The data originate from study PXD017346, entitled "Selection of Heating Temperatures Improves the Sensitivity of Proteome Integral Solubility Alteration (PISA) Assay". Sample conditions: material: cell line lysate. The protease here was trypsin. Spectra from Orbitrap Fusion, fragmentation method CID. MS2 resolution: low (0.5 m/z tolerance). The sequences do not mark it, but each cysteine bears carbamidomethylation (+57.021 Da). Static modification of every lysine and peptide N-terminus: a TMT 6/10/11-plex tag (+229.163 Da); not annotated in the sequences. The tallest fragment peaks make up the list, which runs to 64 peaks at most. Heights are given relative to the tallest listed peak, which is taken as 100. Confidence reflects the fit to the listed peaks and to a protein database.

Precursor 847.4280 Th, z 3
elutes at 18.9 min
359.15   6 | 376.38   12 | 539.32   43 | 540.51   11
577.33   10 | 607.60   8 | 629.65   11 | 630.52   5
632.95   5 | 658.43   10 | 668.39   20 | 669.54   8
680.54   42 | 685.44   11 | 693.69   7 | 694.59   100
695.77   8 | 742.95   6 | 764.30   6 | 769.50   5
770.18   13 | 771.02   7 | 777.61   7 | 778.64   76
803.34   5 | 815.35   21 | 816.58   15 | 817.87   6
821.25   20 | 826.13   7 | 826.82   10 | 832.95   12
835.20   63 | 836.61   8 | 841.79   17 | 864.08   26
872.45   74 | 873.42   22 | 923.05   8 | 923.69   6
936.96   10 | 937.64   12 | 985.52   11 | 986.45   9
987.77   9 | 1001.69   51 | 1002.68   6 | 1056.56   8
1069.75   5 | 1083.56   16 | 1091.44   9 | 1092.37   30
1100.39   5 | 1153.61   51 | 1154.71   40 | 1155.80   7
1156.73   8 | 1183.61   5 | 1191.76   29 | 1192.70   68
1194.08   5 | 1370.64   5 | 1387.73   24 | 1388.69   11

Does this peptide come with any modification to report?
Nope.

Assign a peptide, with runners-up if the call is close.
- ECRPCPAGTEPALGFEYK - very high, 99%

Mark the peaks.
b1 at 359.15, y1 at 376.38, y2 at 539.32, y2 iso1 at 540.51, y8++ at 577.33, b9++ at 629.65, y9-H2O++ at 632.95, y3 at 668.39, y3 iso1 at 669.54, b10-H2O++ at 685.44, b10++ at 694.59, b11++ at 742.95, b12-H2O++ at 769.50, b12++ at 778.64, y4 at 815.35, b13++ at 835.20, precursor-H2O+++ at 841.79, y5 at 872.45, y5 iso1 at 873.42, b15++ at 936.96, y6 at 985.52, b16++ at 1001.69, y7 at 1056.56, y17++ at 1091.44, b7 at 1100.39, y8 at 1153.61, y8 iso1 at 1154.71, b10-NH3 at 1370.64, b10 at 1387.73, b10 iso1 at 1388.69